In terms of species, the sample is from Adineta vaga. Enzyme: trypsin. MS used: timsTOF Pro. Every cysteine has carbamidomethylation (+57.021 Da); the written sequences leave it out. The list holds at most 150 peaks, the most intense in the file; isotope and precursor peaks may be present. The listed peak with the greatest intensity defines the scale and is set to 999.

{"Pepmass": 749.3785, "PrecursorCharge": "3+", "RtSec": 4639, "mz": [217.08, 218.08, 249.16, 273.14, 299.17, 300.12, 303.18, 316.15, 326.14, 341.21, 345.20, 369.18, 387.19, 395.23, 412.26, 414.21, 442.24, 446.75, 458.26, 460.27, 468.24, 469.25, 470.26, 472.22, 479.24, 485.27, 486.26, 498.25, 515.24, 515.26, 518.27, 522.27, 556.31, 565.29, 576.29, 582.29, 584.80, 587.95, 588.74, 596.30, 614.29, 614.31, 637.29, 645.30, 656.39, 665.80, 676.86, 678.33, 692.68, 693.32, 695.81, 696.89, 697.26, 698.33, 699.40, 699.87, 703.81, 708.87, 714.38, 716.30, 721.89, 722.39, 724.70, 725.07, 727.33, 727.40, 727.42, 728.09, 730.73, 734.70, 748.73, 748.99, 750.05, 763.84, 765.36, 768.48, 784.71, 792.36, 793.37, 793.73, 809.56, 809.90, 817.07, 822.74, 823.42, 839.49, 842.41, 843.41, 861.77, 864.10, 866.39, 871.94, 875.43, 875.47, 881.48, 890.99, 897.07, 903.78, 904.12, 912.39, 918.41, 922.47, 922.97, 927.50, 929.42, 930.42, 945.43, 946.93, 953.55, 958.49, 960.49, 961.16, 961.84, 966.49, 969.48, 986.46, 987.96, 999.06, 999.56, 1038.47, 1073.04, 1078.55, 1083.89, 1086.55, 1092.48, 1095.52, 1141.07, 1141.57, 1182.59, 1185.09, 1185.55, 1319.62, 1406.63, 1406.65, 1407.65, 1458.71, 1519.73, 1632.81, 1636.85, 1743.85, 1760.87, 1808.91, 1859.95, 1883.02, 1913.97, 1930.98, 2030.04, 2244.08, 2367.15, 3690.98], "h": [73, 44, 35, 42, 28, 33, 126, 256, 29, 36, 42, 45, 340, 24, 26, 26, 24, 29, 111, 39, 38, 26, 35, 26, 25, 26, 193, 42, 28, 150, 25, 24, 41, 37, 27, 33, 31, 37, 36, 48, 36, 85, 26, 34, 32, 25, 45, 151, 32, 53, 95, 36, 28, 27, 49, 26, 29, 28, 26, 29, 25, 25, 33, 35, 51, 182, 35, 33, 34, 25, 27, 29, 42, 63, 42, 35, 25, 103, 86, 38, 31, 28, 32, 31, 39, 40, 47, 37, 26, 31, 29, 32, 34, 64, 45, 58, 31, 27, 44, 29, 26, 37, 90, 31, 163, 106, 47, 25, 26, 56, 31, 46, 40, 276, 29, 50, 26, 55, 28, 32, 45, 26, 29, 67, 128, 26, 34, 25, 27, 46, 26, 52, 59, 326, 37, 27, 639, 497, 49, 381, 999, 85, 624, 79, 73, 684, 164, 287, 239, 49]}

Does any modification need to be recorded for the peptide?
Nope.

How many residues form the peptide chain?
Peptide length = 19 residues.

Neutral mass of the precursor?
In daltons, 2245.114, from (m/z − 1.00728) × 3.

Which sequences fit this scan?
#1 TDVAVQIISNIYHNYPDQR	99%

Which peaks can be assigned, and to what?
{"1760.87": "y(14)", "1930.98": "y(16)", "1519.73": "y(12)", "1859.95": "y(15)", "1632.81": "y(13)", "1743.85": "y(14)-NH3", "387.19": "b(4)", "1406.65": "y(11)", "316.15": "b(3)", "486.26": "b(5)", "727.40": "b(7)", "2030.04": "y(17)", "929.42": "y(7)", "678.33": "y(5)", "515.26": "y(4)", "1092.48": "y(8)", "303.18": "y(2)", "458.26": "a(5)", "930.42": "y(7) 13C", "792.36": "y(6)", "793.37": "y(6) 13C", "614.31": "b(6)", "1913.97": "y(16)-NH3", "217.08": "b(2)", "1319.62": "y(10)", "699.40": "a(7)", "596.30": "b(6)-H2O", "369.18": "b(4)-H2O", "1073.04": "y(18)^2", "468.24": "b(5)-H2O", "1407.65": "y(11) 13C", "871.94": "y(14)-H2O^2", "927.50": "b(9)", "703.81": "y(11)^2", "912.39": "y(7)-NH3", "414.21": "int IYH", "412.26": "int AVQI"}

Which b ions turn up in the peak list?
b2, b3, b4, b5, b6, b7 and b9.

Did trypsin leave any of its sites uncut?
Missed cleavages: none.